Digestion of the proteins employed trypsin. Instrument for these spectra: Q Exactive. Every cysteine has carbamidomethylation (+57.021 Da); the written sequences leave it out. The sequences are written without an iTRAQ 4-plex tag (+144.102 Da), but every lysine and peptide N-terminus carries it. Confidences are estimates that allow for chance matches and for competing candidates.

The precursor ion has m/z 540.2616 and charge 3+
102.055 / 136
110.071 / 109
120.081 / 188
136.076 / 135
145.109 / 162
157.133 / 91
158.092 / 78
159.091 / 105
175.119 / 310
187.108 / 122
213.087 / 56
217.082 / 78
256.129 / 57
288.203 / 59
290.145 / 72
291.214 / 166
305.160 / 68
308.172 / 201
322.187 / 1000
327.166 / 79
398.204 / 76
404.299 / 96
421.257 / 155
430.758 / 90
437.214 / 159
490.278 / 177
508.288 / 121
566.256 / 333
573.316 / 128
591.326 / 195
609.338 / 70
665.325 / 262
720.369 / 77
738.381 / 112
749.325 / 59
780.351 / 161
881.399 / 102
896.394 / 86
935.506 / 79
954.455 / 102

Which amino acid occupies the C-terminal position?
It is arginine (R).

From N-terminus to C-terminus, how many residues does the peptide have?
It contains 12 residues.

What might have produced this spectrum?
YLSTETDVEDFR, probability 99%

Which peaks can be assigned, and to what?
ion	m/z
immonium E	102.055
immonium F	120.081
immonium Y	136.076
intact tag	145.109
y1-NH3	158.092
y1	175.119
int. TD	217.082
y2-NH3	305.160
b1	308.172
y2	322.187
b2	421.257
y3	437.214
b3-H2O	490.278
b3	508.288
y4	566.256
b4-H2O	591.326
b4	609.338
y5	665.325
b5-H2O	720.369
b5	738.381
y6	780.351
y7	881.399
b7	954.455

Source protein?
Choline dehydrogenase, mitochondrial (Chdh, Q8BJ64), residues 454 to 465.

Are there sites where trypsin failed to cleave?
No, none.

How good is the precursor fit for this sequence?
Referenced to the computed m/z of 540.2621, the error is -0.9 ppm.